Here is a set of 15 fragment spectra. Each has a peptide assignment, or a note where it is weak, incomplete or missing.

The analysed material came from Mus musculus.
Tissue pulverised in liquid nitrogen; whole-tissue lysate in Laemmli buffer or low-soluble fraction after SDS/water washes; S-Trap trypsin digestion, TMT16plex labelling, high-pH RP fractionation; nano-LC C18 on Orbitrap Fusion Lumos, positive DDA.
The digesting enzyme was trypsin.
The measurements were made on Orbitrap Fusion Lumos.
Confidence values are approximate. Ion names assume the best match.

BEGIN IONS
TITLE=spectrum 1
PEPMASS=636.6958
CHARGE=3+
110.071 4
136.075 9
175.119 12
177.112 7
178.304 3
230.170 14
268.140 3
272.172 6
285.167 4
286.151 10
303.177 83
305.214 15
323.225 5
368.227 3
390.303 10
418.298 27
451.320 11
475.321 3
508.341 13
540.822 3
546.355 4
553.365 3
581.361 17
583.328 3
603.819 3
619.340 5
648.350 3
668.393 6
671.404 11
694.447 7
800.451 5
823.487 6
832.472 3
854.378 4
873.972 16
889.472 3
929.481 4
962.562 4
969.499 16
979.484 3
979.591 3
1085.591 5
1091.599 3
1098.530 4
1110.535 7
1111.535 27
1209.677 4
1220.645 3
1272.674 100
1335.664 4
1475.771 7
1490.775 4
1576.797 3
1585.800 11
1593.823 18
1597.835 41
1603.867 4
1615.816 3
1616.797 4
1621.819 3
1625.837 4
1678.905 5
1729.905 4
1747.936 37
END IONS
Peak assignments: b1 418.30, b2 581.36, cleaved tag 305.21, y2 508.34, y3 671.40, y1 451.32, a1 390.30, immonium Y 136.08, b3 694.45, b4 823.49, b7^2+ 619.34, y6 1085.59, y4 800.45, y9 1490.78, y5 929.48, b5-NH3 962.56, b5 979.59, a2 553.37, b6-NH3 1091.60, b7-NH3 1220.65
Likeliest peptide: [TMTpro]-LYLEREEYGK[TMTpro] (99%)
Mods: a TMTpro tag on the N-terminus and a TMTpro tag on K10
Mass error: +0.3 ppm
Bonds covered: 9 of 9
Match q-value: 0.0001
Source protein: COP9 signalosome complex subunit 2 (Cops2, P61202)

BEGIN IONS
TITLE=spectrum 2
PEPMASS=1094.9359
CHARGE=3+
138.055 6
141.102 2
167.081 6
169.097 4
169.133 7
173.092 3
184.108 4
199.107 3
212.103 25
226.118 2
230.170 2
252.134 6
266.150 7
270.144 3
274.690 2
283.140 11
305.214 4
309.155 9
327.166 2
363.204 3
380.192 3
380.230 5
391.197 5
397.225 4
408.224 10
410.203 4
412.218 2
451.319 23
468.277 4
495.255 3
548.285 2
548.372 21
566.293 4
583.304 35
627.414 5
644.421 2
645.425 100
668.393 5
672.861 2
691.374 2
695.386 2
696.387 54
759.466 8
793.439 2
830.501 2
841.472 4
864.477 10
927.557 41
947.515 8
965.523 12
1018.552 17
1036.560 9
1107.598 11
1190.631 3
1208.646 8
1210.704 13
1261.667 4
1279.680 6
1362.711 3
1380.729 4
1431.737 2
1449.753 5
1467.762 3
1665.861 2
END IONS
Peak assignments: y3 645.43, b3 696.39, y6 927.56, b2 583.30, internal PN 212.10, y1 451.32, y2 548.37, b7-H2O 1018.55, y9 1210.70, b6 965.52, internal PAN 283.14, b8 1107.60, b5 864.48, internal PNPV 408.22, internal PNP 309.16, b7 1036.56, b9 1208.65, b6-H2O 947.52, y4 759.47, internal PAT-H2O 252.13, b10 1279.68, b12-H2O 1449.75, y3-H2O 627.41, a3 668.39, cleaved tag 305.21, internal PA 169.10, b11 1380.73, b10-H2O 1261.67, internal PTPN 410.20, b1 468.28, internal PSVPAN 566.29, internal PN-CO 184.11, internal PANP 380.19, b11-H2O 1362.71, b12 1467.76, b9-H2O 1190.63, internal AT 173.09, internal PT 199.11, internal PAT 270.14, y2^2+ 274.69, y5 830.50, internal PATAA 412.22, b14 1665.86, b4 793.44, internal PA-CO 141.10
Likeliest peptide: [TMTpro]-YDIPATAATATSPTPNPVPSVPANPPK[TMTpro] (99%)
Mods: a TMTpro tag on the N-terminus and a TMTpro tag on K27
Mass error: +2.0 ppm
Bonds covered: 20 of 26
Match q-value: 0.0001
Source protein: Host cell factor 1 (Hcfc1, Q61191)

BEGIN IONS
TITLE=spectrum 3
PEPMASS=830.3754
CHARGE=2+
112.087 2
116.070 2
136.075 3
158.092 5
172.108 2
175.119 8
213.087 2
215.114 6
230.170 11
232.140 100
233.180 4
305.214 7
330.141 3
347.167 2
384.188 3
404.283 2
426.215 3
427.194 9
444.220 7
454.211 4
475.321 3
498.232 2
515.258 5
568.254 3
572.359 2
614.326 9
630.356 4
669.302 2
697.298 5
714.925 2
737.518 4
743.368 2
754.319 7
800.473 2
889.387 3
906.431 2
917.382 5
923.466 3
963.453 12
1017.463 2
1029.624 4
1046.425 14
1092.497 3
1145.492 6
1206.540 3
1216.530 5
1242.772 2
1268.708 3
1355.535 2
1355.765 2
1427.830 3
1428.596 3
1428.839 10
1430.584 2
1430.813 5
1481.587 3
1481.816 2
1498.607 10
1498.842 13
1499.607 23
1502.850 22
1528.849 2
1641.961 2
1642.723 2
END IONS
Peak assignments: y2 232.14, b6 1046.43, y9 963.45, y6 614.33, y4-NH3 427.19, y1 175.12, cleaved tag 305.21, y4 444.22, b4 754.32, y2-NH3 215.11, b7 1145.49, b3 697.30, y5 515.26, b5 917.38, b8 1216.53, y1-NH3 158.09, b1 454.21, y11 1206.54, immonium Y 136.08, a5 889.39, y10 1092.50, y3-NH3 330.14, b2 568.25, a1 426.22, y7 743.37, a3 669.30, y5-NH3 498.23, immonium R-NH3 112.09, internal PD 213.09, y3 347.17, y8 906.43
Likeliest peptide: [+304.2071]-C[+45.9877]NEGYEVAPDGR (90%)
Source protein: Fibrillin-1 (Fbn1, Q61554)

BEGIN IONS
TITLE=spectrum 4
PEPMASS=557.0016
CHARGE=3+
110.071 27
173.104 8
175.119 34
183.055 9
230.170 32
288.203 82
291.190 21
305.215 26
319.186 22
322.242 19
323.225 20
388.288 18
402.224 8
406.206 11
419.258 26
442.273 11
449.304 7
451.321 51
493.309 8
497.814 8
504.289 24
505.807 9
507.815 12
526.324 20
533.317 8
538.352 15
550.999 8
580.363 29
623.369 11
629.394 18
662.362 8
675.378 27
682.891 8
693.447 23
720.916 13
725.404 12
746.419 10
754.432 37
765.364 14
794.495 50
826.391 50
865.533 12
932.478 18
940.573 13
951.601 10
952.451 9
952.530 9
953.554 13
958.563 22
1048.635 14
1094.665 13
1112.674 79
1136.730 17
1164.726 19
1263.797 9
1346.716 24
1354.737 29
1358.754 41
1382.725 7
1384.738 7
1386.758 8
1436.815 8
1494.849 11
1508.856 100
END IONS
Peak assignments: y1 175.12, y7 675.38, cleaved tag 305.22, b4^2+ 526.32, b5 1164.73, y9 932.48, a5 1136.73, y4 406.21, b6 1263.80, p-H2O^3+ 551.00, b3^2+ 497.81
Likeliest peptide: [TMTpro]-K[TMTpro]QEGIVGSSR (90%)
Mods: a TMTpro tag on the N-terminus and a TMTpro tag on K1
Mass error: +0.8 ppm
Bonds covered: 6 of 9
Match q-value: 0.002
Source protein: H(+)/Cl(-) exchange transporter 3 (Clcn3, P51791)

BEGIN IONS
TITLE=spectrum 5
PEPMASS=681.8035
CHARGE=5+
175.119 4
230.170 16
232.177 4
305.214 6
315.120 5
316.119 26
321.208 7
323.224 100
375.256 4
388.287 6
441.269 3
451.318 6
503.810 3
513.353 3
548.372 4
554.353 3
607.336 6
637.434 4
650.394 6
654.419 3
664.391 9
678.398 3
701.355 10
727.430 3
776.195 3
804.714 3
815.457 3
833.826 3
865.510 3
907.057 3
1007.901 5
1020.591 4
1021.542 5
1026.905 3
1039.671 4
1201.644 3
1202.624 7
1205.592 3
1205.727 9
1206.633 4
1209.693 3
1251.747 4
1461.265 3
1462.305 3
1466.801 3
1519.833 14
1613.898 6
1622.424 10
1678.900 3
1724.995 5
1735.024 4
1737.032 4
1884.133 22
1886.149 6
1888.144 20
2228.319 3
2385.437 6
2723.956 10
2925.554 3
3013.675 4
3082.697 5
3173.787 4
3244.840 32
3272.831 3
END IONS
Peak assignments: y12 1519.83, y7 701.36, b10 1886.15, b4 607.34, cleaved tag 305.21, b8 1021.54, y1 175.12, p-NH3^5+ 678.40, b9^2+ 727.43, y15^3+ 833.83
Likeliest peptide: [TMTpro]-SSGALSVDK[TMTpro]K[TMTpro]PTSTK[TMTpro]PSSSAPR (90%)
Mods: a TMTpro tag on the N-terminus, a TMTpro tag on K9, a TMTpro tag on K10 and a TMTpro tag on K15
Mass error: +0.9 ppm
Bonds covered: 7 of 21
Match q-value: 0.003
Source protein: Microtubule-associated protein 4 (Map4, P27546)

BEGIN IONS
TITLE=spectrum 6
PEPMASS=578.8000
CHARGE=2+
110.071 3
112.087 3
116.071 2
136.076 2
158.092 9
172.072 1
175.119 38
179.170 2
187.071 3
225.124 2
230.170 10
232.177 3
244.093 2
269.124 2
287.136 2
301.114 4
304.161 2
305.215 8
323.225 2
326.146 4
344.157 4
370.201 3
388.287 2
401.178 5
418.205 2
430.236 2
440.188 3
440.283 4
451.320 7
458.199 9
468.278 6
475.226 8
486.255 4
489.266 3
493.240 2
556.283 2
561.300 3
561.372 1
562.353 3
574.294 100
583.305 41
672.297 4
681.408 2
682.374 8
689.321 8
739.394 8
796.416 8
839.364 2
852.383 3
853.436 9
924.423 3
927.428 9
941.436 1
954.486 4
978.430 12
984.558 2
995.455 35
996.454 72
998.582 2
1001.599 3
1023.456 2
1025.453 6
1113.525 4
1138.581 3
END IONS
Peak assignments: y6 574.29, b2 583.31, y1 175.12, b6 853.44, y1-NH3 158.09, y5-NH3 458.20, b4 739.39, y5 475.23, y7 689.32, b5 796.42, b3 682.37, cleaved tag 305.22, b1 468.28, y4-NH3 401.18, y3-NH3 344.16, internal GGGE 301.11, y7-NH3 672.30, a1 440.28, internal GE 187.07, immonium R-NH3 112.09, y2-NH3 287.14, y6-H2O 556.28, y2 304.16, internal GGE 244.09, y4 418.21, immonium Y 136.08, internal GGG 172.07
Likeliest peptide: [TMTpro]-YDVGGGER (99%)
Mods: a TMTpro tag on the N-terminus
Mass error: +0.8 ppm
Bonds covered: 7 of 7
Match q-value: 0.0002
Source protein: Tyrosine-protein phosphatase non-receptor type 11 (Ptpn11, P35235)

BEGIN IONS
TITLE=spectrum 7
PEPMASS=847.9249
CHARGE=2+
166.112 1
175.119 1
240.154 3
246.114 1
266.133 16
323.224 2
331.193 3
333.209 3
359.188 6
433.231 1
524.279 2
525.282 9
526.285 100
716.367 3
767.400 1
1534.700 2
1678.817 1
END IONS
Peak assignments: y6 716.37, y1 175.12, b4 767.40
Likeliest peptide: [TMTpro]-NNSFPDENNIAR (90%)
Mods: a TMTpro tag on the N-terminus
Mass error: +0.5 ppm
Bonds covered: 3 of 11
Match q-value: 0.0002
Source protein: Ecotropic viral integration site 5 protein (Evi5, P97366)

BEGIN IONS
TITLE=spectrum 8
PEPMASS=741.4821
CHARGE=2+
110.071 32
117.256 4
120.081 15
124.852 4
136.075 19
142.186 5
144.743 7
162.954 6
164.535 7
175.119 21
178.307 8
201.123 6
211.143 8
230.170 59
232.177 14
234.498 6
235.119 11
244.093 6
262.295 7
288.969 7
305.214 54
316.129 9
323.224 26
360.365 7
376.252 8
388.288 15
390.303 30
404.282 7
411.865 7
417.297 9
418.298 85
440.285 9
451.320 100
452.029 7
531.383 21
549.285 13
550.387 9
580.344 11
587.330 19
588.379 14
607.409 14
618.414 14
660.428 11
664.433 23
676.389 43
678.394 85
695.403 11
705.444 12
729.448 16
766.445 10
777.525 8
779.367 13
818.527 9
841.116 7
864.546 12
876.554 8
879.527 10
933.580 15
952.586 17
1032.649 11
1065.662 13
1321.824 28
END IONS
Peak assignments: y1 451.32, b1 418.30, cleaved tag 305.21, a1 390.30, y4 664.43, b2 531.38, y3 607.41, b3 618.41, b4 705.44, y6 864.55, b5 818.53, y2 550.39
Likeliest peptide: [TMTpro]-LLSSLGGVK[TMTpro] (99%)
Mods: a TMTpro tag on the N-terminus and a TMTpro tag on K9
Mass error: +1.5 ppm
Bonds covered: 8 of 8
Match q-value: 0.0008
Source protein: Stalled ribosome sensor GCN1 (Gcn1, E9PVA8)

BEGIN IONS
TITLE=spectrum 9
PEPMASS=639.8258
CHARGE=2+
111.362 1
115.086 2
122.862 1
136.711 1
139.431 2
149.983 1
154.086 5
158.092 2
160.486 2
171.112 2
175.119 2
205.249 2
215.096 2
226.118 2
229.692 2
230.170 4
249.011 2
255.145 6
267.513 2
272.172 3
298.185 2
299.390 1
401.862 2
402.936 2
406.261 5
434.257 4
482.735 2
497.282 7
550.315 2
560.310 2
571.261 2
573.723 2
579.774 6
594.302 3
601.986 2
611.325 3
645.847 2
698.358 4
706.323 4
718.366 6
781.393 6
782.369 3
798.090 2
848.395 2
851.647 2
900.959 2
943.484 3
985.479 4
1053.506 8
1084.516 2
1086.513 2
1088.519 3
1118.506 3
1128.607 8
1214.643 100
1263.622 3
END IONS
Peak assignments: y4 497.28, y2-NH3 255.15, y7-CH4SO 781.39, b4-CH4SO 718.37, a1 406.26, y6 698.36, b1 434.26, b4 782.37, y2 272.17, b6-CH4SO 943.48, y5 611.33, y5-NH3 594.30, b7-H2O 1086.51, y1 175.12, y1-NH3 158.09
Likeliest peptide: [TMTpro]-EM[Oxidation]SNPQPR (99%)
Mods: a TMTpro tag on the N-terminus and oxidation on M2
Mass error: +0.9 ppm
Bonds covered: 6 of 7
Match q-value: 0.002
Source protein: Guanylate cyclase activator 2B (Guca2b, O09051)

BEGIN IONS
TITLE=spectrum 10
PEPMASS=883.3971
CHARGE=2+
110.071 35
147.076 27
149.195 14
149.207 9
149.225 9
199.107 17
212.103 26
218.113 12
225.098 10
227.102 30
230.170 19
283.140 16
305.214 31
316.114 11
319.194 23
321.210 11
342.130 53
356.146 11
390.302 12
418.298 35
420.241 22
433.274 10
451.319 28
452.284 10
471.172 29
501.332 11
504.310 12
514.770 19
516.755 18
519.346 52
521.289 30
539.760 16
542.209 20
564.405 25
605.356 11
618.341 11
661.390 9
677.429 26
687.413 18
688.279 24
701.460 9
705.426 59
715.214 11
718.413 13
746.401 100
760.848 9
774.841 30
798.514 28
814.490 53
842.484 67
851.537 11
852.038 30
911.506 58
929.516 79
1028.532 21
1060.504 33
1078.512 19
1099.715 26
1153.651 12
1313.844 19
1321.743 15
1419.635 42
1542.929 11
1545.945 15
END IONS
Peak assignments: b5 929.52, b4 842.48, b3 705.43, b5-H2O 911.51, a4 814.49, internal PED 342.13, b2 519.35, b9 1419.64, immonium H 110.07, b1 418.30, b6-H2O 1060.50, cleaved tag 305.21, b10^2+ 774.84, internal PE 227.10, internal PEDE 471.17, y1 147.08, a3 677.43, y6 688.28, internal PEDEA 542.21, b6 1078.51, b3-H2O 687.41, internal PE-CO 199.11, b6^2+ 539.76, a1 390.30, y2 218.11, b2-H2O 501.33, internal DEA 316.11, internal HS 225.10
Likeliest peptide: [+304.2071]-LTWHSC[+45.9877]PEDEAQ (90%)
Source protein: Chromobox protein homolog 3 (Cbx3, P23198)

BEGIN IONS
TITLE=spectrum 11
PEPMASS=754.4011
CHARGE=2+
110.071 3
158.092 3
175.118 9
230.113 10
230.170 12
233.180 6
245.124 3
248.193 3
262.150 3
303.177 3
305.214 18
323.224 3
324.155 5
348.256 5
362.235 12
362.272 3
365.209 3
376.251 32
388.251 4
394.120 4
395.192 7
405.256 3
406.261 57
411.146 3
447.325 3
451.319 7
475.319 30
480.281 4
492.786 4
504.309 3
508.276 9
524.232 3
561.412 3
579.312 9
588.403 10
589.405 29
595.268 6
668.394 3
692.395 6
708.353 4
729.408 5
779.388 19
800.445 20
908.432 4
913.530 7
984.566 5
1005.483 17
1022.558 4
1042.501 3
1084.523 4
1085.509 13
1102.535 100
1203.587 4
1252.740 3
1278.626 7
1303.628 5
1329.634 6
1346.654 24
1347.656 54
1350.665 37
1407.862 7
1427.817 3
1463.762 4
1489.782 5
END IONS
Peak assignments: y10 1102.54, b1 406.26, a2 475.32, b5 800.45, y7 779.39, cleaved tag 305.21, y9 1005.48, y10-NH3 1085.51, y1 175.12, internal PPEAIA 579.31, internal PPEAI 508.28, internal PPEA 395.19, b6 913.53, y5 595.27, b4 729.41, internal PPE 324.16, b7 984.57, y6 708.35, y8 908.43, y10-H2O 1084.52, y3-NH3 394.12, y4 524.23, y1-NH3 158.09, y2-NH3 245.12, y2 262.15, y3 411.15
Likeliest peptide: [+304.2071]-TPPEAIALC[+45.9877]SR (90%)
Source protein: Glycogen synthase kinase-3 beta (Gsk3b, Q9WV60)

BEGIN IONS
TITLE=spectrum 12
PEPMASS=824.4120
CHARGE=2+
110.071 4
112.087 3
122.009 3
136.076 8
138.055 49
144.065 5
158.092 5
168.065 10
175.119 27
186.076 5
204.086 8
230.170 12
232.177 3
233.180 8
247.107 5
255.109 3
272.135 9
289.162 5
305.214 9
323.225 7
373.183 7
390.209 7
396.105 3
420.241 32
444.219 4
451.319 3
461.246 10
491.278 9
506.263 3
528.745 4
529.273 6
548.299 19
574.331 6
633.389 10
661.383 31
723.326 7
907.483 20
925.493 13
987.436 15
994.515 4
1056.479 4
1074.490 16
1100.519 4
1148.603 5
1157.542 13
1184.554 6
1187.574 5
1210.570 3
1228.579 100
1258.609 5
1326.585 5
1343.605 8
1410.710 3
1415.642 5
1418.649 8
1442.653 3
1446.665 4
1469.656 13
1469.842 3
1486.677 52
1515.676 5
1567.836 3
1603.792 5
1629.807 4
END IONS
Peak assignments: y11 1228.58, b1 420.24, b4 661.38, y1 175.12, b6-H2O 907.48, b3 548.30, b7 1074.49, y8 987.44, y10 1157.54, b6 925.49, y4 461.25, a4 633.39, y2-NH3 272.14, b2 491.28, cleaved tag 305.21, immonium Y 136.08, y6 723.33, y3-NH3 373.18, y3 390.21, y5 574.33, y2 289.16, y1-NH3 158.09, b8 1187.57, b9 1258.61, b7-H2O 1056.48, y4-NH3 444.22, y9 1100.52, y11-H2O 1210.57, immonium R-NH3 112.09
Likeliest peptide: [+304.2071]-DAGIYTC[+45.9877]IATNR (90%)

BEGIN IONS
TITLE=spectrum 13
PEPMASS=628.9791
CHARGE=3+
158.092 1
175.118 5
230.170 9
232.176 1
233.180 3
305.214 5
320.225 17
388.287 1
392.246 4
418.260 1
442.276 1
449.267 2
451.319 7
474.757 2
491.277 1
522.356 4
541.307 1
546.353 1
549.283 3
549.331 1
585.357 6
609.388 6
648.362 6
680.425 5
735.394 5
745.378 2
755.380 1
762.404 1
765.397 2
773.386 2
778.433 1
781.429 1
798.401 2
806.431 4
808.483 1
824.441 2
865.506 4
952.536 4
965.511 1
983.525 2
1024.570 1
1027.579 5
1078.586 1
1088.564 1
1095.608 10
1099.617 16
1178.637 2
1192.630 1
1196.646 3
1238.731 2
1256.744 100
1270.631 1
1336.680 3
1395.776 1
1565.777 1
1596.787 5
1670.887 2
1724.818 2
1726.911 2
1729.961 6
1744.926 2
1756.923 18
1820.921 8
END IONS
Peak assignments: cleaved tag 305.21, y1 175.12, y6-NH3 745.38, y6 762.40, y1-NH3 158.09
Likeliest peptide: [TMTpro]-RQEEEM[Oxidation]M[Oxidation]QLQAR (60%)

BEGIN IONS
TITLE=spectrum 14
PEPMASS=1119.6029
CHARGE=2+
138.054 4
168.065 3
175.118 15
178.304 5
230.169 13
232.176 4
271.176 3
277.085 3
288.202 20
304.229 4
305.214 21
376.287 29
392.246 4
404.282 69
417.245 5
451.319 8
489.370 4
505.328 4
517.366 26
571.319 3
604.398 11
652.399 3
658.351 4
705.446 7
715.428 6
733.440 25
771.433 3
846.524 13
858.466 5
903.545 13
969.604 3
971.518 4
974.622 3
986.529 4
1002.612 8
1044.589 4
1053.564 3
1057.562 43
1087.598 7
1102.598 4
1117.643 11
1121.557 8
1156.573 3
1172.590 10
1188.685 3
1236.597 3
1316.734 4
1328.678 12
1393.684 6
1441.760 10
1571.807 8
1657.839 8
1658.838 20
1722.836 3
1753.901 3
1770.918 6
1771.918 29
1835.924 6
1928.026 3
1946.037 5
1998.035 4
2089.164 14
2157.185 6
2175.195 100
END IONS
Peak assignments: b1 404.28, y10-CH4SO 1057.56, a1 376.29, b2 517.37, b4 733.44, cleaved tag 305.21, y2 288.20, y1 175.12, b6 903.55, b5 846.52, y13-CH4SO 1328.68, b8 1117.64, b3 604.40, y11-CH4SO 1172.59, y14-CH4SO 1441.76, y16-CH4SO 1657.84, y10 1121.56, b7 1002.61, p-CH4SO^2+ 1087.60, a4 705.45, y17-CH4SO 1770.92, b4-H2O 715.43, y8-CH4SO 858.47, y3 417.25, y9-CH4SO 986.53, y6-CH4SO 658.35, a2 489.37, b10 1316.73, y5-CH4SO 571.32, y7-CH4SO 771.43, b9 1188.69, y2-NH3 271.18, a7 974.62, y11 1236.60
Likeliest peptide: [TMTpro]-VLSELGVDAQSLSAM[Oxidation]EIR (99%)
Mods: a TMTpro tag on the N-terminus and oxidation on M15
Mass error: +0.7 ppm
Bonds covered: 13 of 17
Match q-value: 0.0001
Source protein: Isoleucine--tRNA ligase, mitochondrial (Iars2, Q8BIJ6)

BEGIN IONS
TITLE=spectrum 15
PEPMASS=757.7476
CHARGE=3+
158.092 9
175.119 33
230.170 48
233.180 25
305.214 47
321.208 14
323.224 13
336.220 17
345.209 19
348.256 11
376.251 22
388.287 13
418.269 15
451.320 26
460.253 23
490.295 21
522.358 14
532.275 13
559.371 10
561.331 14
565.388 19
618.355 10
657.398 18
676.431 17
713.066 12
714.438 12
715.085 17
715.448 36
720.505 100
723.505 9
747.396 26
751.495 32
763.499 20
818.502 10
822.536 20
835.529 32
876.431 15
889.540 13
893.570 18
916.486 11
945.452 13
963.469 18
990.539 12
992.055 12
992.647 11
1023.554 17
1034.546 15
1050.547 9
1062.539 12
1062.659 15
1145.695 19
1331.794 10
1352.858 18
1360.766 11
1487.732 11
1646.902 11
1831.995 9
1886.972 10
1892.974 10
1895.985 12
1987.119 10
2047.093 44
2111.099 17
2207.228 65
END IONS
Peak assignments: y3 720.51, cleaved tag 305.21, y1 175.12, y4 835.53, b5 747.40, b1 376.25, b2 490.30, y7-CH4SO 1145.70, b7 963.47, b6 876.43, a8 1034.55, y6 1062.66, y4^2+ 418.27, b3 561.33, b7-H2O 945.45, y14 1895.99, b8 1062.54, b12-CH4SO 1487.73, a1 348.26, y12-CH4SO 1646.90, y4-NH3 818.50, y9-CH4SO 1331.79, b4 618.36, y1-NH3 158.09, y14-CH4SO 1832.00
Likeliest peptide: [TMTpro]-ANAGEESVM[Oxidation]NLDK[TMTpro]LR (99%)
Mods: a TMTpro tag on the N-terminus, oxidation on M9 and a TMTpro tag on K13
Mass error: +1.1 ppm
Bonds covered: 12 of 14
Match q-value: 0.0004
Source protein: Succinate dehydrogenase [ubiquinone] flavoprotein subunit, mitochondrial (Sdha, Q8K2B3)